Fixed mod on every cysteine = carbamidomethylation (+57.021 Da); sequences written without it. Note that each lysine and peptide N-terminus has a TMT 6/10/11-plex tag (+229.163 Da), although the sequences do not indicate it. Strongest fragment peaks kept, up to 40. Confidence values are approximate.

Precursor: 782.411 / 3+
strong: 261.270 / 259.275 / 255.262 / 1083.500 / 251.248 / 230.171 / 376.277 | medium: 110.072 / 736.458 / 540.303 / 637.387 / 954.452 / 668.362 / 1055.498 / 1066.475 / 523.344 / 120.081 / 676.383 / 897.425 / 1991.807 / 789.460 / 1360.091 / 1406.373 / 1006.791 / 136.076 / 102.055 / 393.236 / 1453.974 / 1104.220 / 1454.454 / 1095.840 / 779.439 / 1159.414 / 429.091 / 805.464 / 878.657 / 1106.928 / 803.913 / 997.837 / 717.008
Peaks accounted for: 376.28 y1 +K, 523.34 y2 +F, 637.39 y3 +N, 736.46 y4 +V, 393.24 b1 +Y, 540.30 b2 +F, 668.36 b3 +Q, 897.43 b5 +DN, 954.45 b6 +G, 1083.50 b7 +E, 1066.48 b7-NH3, 1055.50 a7, 102.06 imm E, 120.08 imm F, 136.08 imm Y, 230.17 whole tag
Call: YFQDNGELADNLVNFK, probability 0.99
Modified residues: only the fixed ones | Molecular formula: C101[13C]8H163N23[15N]2O32 | Calculated monoisotopic mass: 2344.2105 Da | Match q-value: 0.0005 | Source protein: Metabotropic glutamate receptor 2/3 (MGAL_10B023815, A0A8B6FUF6) | Position in protein: 438-453 | Species: Mytilus galloprovincialis | Measured neutral mass: 2344.211 Da | Stretches of unproven order: D4-N5, L8-L12

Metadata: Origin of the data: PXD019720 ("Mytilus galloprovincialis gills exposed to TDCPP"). The sample analysed here came from Mytilus galloprovincialis. The protease here was trypsin. Data acquired on LTQ Orbitrap Elite.